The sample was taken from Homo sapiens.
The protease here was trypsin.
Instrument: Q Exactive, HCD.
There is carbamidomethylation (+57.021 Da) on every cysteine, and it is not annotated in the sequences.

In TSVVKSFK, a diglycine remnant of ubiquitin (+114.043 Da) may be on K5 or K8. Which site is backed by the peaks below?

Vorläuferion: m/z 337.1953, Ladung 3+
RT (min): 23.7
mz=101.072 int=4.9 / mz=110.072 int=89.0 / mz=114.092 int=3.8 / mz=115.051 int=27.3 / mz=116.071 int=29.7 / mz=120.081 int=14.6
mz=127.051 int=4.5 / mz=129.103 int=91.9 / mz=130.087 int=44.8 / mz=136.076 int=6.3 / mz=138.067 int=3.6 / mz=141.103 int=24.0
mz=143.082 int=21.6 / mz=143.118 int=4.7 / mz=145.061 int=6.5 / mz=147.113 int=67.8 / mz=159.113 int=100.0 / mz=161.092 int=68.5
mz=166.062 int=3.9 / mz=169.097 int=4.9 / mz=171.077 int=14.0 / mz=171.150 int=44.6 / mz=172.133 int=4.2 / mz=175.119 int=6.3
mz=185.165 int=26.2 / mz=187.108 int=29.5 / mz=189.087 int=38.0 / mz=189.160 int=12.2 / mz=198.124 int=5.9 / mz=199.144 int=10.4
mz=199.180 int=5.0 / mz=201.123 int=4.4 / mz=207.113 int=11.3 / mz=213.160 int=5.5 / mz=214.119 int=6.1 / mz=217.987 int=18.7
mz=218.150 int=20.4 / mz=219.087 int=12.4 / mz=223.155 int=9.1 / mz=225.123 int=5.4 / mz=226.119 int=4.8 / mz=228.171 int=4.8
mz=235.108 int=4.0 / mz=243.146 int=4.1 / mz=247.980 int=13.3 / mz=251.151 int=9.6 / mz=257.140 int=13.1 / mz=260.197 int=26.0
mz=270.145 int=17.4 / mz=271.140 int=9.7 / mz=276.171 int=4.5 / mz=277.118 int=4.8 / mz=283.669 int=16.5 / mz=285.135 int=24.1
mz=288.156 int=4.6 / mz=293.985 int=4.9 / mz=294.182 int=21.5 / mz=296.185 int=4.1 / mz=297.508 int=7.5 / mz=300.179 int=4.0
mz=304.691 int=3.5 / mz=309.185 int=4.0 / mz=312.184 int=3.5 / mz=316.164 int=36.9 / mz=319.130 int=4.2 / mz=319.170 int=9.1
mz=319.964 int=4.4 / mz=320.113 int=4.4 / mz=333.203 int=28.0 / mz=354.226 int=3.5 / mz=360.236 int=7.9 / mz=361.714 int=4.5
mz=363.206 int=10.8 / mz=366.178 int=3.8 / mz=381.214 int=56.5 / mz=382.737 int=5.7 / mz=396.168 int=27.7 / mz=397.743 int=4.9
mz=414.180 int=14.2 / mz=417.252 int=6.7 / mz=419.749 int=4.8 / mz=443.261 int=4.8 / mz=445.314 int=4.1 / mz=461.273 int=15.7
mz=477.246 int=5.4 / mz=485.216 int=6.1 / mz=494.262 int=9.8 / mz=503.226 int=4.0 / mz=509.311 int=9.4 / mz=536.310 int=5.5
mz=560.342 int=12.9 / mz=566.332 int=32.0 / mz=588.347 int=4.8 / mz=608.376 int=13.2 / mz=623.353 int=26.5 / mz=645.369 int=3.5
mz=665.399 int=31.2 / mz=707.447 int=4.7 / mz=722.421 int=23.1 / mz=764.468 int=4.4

K5, not K8, is consistent with y1+ at 147.113, y2+ at 294.182 and y3+ at 381.214. Site: K5. Peptide: TSVVK(gg)SFK.

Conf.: confident, 99%
Assignments: y1-H2O+ 129.103 | a2+ 161.092 | y1+ 147.113 | y3+ 381.214 | y1-NH3+ 130.087 | b2+ 189.087 | y4+ 623.353 | y5+ 722.421 | y2+ 294.182 | b3-H2O+ 270.145 | Imm-F 120.081 | b2-H2O+ 171.077 | y3-H2O+ 363.206 | internal K(gg)SF 477.246 | b3+ 288.156 | y2-H2O+ 276.171 | y5++ 361.714 | y4++ 312.184